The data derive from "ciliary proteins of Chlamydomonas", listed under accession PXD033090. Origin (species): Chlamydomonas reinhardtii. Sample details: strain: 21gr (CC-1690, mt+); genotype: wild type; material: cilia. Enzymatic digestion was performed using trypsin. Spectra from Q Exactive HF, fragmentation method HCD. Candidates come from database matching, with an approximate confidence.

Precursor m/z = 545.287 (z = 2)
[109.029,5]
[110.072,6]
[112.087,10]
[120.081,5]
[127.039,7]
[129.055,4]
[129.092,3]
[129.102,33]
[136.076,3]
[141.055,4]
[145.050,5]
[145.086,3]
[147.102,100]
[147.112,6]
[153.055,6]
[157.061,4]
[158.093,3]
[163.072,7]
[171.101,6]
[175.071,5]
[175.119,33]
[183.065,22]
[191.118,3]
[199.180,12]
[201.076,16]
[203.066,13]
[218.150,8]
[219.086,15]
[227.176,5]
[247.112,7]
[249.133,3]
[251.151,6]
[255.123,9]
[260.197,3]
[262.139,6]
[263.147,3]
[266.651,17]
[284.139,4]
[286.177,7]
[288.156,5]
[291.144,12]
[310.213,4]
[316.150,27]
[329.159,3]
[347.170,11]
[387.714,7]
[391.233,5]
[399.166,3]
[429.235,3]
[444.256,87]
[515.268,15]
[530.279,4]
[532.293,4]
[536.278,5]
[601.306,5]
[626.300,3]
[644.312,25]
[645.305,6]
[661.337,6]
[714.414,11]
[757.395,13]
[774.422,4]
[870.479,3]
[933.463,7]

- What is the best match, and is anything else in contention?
  SDLLESNRR (very high, 99%)

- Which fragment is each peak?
  444.256  y7++
175.119  y1
316.150  b3
644.312  y5-NH3
266.651  y4++
515.268  y4-NH3
757.395  y6-NH3
203.066  b2
199.180  internal LL-CO
112.087  imm(R-NH3)
387.714  y6++
645.305  b6
661.337  y5
175.071  a2
536.278  p-H2O++
227.176  internal LL
288.156  a3
532.293  y4
774.422  y6
158.093  y1-NH3
870.479  y7-NH3
429.235  b4

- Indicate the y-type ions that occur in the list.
  y1, y4, y5, y6 and y7.

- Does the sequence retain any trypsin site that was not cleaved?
  Yes: after R8 (1 in all).

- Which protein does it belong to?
  Dynein regulatory complex protein 1 (DRC1, P0DL09), residues 210 to 218.